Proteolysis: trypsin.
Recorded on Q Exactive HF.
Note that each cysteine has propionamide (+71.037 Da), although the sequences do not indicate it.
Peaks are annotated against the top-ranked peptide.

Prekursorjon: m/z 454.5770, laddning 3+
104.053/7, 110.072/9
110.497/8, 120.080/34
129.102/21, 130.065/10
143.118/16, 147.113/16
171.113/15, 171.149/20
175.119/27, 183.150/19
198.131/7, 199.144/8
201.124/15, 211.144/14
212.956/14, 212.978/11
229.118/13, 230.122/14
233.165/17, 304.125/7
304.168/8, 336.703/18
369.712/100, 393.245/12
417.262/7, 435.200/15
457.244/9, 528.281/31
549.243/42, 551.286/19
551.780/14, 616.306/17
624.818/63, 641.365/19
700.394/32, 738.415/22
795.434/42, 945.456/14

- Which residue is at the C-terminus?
  Arginine (R)

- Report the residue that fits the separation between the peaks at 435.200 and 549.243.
  Observed difference: 114.043. Matching residue: asparagine (N). Residue mass: 114.043.

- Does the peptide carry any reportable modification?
  No reportable modification.

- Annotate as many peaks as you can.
  175.12 is y(1) +R | 435.20 is y(3) +ME | 549.24 is y(4) +N | 945.46 is y(7) +PWL | 551.29 is y(8) 2+ +R | 624.82 is y(9) 2+ +F | 417.26 is b(3) +LFR | 700.39 is b(5) +PW | 616.31 is y(9)-NH3 2+ | 233.17 is a(2) | 104.05 is imm M | 120.08 is imm F

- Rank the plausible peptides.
  * LFRPWLNMER: very high
Likely interfering peptide: LGPLAFYK, charge 2, m/z 454.76; its peaks: 147.11 is y(1) | 171.11 is b(2) | 457.24 is y(3) | 528.28 is y(4) | 641.37 is y(5) | 738.42 is y(6) | 795.43 is y(7)